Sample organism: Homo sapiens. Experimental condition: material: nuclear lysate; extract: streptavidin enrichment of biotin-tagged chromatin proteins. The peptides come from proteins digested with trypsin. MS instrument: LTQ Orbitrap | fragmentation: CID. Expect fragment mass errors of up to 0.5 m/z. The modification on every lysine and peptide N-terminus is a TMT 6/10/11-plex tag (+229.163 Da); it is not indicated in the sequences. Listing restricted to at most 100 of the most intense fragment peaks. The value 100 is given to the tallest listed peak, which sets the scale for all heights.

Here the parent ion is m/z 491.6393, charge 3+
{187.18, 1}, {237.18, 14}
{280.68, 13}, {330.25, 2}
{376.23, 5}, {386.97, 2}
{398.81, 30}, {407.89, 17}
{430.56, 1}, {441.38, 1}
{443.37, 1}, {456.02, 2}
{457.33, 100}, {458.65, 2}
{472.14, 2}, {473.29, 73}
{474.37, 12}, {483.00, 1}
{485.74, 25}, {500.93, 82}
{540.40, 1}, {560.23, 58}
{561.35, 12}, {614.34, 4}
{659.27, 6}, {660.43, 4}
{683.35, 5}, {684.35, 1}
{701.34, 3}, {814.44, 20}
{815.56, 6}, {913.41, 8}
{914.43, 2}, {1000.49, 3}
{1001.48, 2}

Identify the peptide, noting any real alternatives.
* GDIVSLVSPK	very strong

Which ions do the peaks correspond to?
237.18: y2 2+
280.68: y3 2+
330.25: y4 2+
376.23: y1
398.81: b6-H2O 2+
407.89: b6 2+
457.33: b7 2+
473.29: y2
474.37: y2 13C
485.74: parent-H2O 3+
500.93: b8 2+
560.23: y3
561.35: y3 13C
614.34: b4
659.27: y4
683.35: b5-H2O
684.35: b5-H2O 13C
701.34: b5
814.44: b6
815.56: b6 13C
913.41: b7
914.43: b7 13C
1000.49: b8
1001.48: b8 13C